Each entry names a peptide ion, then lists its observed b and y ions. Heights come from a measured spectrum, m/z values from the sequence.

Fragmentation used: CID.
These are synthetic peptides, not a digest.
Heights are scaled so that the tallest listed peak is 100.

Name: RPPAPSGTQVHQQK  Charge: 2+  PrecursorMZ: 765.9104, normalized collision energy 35
254.161/4 "b2"
275.171/4 "y2"
351.214/2 "b3"
403.230/7 "y3"
422.251/13 "b4"
446.735/1 "b9^2"
496.270/3 "b10^2"
519.304/1 "b5"
540.289/24 "y4"
555.289/2 "y10^2"
564.799/26 "b11^2"
606.336/4 "b6"
628.828/75 "b12^2"
639.357/9 "y5"
663.357/2 "b7"
687.860/15 "y13^2"
692.858/100 "b13^2"
868.464/1 "y7"
892.464/16 "b9"
925.485/3 "y8"
991.532/71 "b10"
1109.570/15 "y10"
1128.591/68 "b11"
1180.607/3 "y11"
1256.649/31 "b12"
1277.660/6 "y12"
1374.712/8 "y13"

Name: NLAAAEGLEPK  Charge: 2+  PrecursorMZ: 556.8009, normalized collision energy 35
228.134/33 "b2"
244.166/22 "y2"
299.171/32 "b3"
370.208/17 "b4"
373.208/31 "y3"
441.246/10 "b5"
443.237/2 "y9^2"
486.292/4 "y4"
499.779/3 "y10^2"
543.314/21 "y5"
570.288/8 "b6"
627.310/2 "b7"
672.356/21 "y6"
740.394/36 "b8"
743.393/45 "y7"
814.430/69 "y8"
869.436/38 "b9"
885.468/100 "y9"

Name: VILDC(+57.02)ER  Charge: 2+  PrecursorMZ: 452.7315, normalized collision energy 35
213.160/29 "b2"
326.244/5 "b3"
346.655/6 "y5^2"
403.197/1 "y6^2"
441.271/2 "b4"
464.192/3 "y3"
579.219/15 "y4"
692.303/100 "y5"
805.387/2 "y6"

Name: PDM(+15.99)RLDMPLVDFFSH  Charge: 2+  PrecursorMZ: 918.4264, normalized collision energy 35
390.177/4 "y3"
537.246/15 "y4"
650.307/7 "b11^2"
652.273/16 "y5"
723.841/4 "b12^2"
738.869/1 "y12^2"
744.334/22 "b6"
751.341/7 "y6"
797.376/3 "b13^2"
812.387/100 "y13^2"
840.892/7 "b14^2"
864.425/1 "y7"
869.900/3 "y14^2"
875.375/22 "b7"
961.478/18 "y8"
972.428/5 "b8"
1085.512/5 "b9"
1092.518/25 "y9"
1184.580/18 "b10"
1207.545/1 "y10"
1299.607/23 "b11"
1320.629/1 "y11"
1446.676/5 "b12"
1593.744/11 "b13"
1680.776/8 "b14"

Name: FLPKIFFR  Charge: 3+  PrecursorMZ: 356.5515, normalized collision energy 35
261.160/20 "b2"
291.674/1 "y4^2"
404.247/100 "y6^2"
460.789/3 "y7^2"
582.340/1 "y4"